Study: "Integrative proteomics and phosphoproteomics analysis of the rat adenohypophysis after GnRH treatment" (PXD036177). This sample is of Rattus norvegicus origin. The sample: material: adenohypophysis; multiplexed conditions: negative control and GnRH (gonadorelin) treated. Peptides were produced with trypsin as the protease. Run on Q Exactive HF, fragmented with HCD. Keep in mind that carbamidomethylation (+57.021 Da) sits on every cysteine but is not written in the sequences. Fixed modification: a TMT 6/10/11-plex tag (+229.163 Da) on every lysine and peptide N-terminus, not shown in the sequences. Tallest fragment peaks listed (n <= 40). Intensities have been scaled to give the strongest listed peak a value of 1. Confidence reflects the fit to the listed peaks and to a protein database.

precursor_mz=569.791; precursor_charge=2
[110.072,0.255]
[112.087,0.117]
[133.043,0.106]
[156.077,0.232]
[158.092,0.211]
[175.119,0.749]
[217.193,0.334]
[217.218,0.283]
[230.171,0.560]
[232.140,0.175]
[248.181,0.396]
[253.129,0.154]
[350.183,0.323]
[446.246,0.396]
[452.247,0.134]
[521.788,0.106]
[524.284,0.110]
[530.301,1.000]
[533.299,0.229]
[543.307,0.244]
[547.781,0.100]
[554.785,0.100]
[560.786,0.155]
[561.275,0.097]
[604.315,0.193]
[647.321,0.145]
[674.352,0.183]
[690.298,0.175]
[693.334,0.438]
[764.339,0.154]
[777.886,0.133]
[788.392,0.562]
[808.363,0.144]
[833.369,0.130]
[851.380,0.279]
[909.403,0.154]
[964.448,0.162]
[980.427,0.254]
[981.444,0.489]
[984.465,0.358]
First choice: TDSACSLR
Confidence: near certain, 99%
Modified residues: only the fixed ones | Formula: C42[13C]4H80N13[15N]O17S | Backbone bonds with an ion: 6 of 7 | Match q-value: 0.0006 | Precursor neutral mass: 1137.567 Da
Fragment ions: 112.087 [immonium R-NH3], 133.043 [immonium C(cam)], 158.092 [y1-NH3], 175.119 [y1], 230.171 [tag ion], 446.246 [b2], 560.786 [parent-H2O 2+], 561.275 [parent-NH3 2+], 604.315 [b4], 693.334 [y6], 764.339 [b5], 808.363 [y7], 833.369 [b6-H2O], 851.380 [b6]